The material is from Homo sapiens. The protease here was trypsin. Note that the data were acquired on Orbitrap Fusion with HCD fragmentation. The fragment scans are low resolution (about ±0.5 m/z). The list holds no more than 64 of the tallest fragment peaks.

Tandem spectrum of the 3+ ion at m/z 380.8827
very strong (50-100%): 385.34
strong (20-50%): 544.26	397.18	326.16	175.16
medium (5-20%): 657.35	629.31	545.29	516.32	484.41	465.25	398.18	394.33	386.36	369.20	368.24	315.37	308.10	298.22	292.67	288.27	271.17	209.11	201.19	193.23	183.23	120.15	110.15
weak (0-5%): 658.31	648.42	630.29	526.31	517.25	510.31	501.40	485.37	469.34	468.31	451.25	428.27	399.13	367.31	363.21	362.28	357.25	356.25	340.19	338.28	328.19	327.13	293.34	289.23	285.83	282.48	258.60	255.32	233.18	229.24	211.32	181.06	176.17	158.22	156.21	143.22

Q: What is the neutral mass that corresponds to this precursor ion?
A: 1139.626 Da, obtained as 3 × (m/z − 1.00728).

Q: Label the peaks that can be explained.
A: 175.16 y1, 288.27 y2, 385.34 y3, 193.23 y3++, 484.41 y4, 326.16 b3, 397.18 b4, 544.26 b5, 657.35 b6, 271.17 y2-NH3, 367.31 y3-H2O, 368.24 y3-NH3, 308.10 b3-H2O, 298.22 a3, 110.15 Imm-H, 120.15 Imm-F, 386.36 y3 13C, 398.18 b4 13C, 485.37 y4 13C, 545.29 b5 13C, 658.31 b6 13C

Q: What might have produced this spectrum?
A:
1. GMHAFIVPIR | 99%